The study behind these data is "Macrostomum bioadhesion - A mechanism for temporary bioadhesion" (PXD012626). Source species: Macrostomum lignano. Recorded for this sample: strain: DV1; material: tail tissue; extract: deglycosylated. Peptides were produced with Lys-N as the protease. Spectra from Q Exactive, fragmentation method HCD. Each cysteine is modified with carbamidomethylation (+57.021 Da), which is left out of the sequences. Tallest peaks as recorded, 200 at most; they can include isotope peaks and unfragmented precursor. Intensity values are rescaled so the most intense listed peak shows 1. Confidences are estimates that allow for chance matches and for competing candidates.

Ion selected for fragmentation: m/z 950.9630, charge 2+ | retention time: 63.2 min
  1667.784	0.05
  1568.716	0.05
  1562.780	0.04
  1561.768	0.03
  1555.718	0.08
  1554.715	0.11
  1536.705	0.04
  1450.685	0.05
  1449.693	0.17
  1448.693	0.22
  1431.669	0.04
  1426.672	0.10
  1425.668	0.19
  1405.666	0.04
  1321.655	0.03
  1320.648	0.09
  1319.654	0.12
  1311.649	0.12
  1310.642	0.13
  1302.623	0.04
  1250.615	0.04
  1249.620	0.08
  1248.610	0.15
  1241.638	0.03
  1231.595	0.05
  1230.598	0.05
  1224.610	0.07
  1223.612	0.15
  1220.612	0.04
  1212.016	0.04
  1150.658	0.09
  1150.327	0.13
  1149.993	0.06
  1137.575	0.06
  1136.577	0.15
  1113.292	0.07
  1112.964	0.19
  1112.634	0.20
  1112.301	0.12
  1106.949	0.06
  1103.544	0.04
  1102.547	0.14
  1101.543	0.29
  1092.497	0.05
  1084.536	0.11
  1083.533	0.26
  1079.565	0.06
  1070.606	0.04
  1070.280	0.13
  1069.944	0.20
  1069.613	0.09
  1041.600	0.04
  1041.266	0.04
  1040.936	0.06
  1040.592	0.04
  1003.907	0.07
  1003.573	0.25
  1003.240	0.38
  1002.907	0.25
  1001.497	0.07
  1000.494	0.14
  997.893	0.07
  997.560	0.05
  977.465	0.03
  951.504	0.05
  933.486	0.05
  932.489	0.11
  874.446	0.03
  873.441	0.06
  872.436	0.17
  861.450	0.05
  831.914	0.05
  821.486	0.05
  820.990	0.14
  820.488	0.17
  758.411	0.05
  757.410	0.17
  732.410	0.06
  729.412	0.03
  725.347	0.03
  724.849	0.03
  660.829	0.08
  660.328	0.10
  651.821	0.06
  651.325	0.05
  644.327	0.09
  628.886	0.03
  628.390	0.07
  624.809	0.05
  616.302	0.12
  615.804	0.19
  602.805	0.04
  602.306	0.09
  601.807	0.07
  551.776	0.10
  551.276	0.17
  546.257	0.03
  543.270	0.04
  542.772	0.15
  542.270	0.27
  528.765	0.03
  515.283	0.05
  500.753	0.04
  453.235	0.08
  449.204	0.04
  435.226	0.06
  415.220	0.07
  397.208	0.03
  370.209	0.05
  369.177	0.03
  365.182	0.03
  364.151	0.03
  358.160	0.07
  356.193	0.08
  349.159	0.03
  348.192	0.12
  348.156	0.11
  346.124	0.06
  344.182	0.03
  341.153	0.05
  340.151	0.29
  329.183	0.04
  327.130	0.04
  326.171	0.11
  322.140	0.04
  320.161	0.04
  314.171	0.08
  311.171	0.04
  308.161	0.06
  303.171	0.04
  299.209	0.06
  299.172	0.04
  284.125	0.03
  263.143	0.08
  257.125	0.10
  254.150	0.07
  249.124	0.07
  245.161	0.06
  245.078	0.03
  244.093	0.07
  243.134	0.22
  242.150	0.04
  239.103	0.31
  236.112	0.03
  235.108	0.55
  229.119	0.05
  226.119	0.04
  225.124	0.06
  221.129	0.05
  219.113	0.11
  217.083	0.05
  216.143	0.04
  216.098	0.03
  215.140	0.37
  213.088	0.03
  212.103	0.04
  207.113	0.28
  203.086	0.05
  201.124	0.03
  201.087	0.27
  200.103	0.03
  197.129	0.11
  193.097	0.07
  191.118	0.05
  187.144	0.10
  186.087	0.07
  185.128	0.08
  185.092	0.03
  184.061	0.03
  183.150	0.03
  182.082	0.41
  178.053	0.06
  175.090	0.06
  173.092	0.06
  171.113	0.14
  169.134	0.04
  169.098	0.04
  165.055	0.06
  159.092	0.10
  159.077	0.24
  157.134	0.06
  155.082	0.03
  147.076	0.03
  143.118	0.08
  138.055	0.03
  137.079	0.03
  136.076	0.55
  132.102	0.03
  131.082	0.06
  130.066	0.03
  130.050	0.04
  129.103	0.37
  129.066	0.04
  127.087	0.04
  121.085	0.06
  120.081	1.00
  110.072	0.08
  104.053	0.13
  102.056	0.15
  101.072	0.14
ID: KGISEELDQTFAELTGY
Conf.: 99%
Mods: none
Monoisotopic mass: 1899.9102 Da
Bonds covered: 13 of 16
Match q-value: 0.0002
Order taken from the database: K1-I3, S4-E5
Peak assignments:
101.072  Q immonium
102.056  E immonium
120.081  F immonium
121.085  F immonium iso1
136.076  Y immonium
137.079  Y immonium iso1
169.098  b2-NH3
182.082  y1
239.103  y2
299.209  b3
314.171  internal-AEL
320.161  internal-TFA
322.140  y3-H2O
326.171  internal-ELT-H2O
340.151  y3
341.153  y3 iso1
344.182  internal-ELT
346.124  internal-SEE
348.156  internal-FAE
349.159  internal-FAE iso1
358.160  internal-ELD
415.220  internal-AELT
435.226  y4-H2O
449.204  internal-TFAE
453.235  y4
500.753  b9 2+
515.283  b5
542.270  b10-H2O 2+
542.772  b10-H2O 2+ iso1
543.270  b10-H2O 2+ iso2
551.276  b10 2+
551.776  b10 2+ iso1
615.804  b11-H2O 2+
616.302  b11-H2O 2+ iso1
624.809  b11 2+
644.327  b6
651.325  b12-H2O 2+
651.821  b12-NH3 2+
660.328  b12 2+
660.829  b12 2+ iso1
724.849  b13 2+
725.347  b13 2+ iso1
729.412  a7
757.410  b7
758.411  b7 iso1
831.914  b15 2+
872.436  b8
873.441  b8 iso1
874.446  b8 iso2
1000.494  b9
1001.497  b9 iso1
1083.533  b10-H2O
1084.536  b10-H2O iso1
1101.543  b10
1102.547  b10 iso1
1103.544  b10 iso2
1220.612  a11
1230.598  b11-H2O
1231.595  b11-H2O iso1
1248.610  b11
1249.620  b11 iso1
1250.615  b11 iso2
1302.623  b12-NH3
1319.654  b12
1320.648  b12 iso1
1321.655  b12 iso2
1431.669  b13-NH3
1448.693  b13
1449.693  b13 iso1
1450.685  b13 iso2
1561.768  b14
1562.780  b14 iso1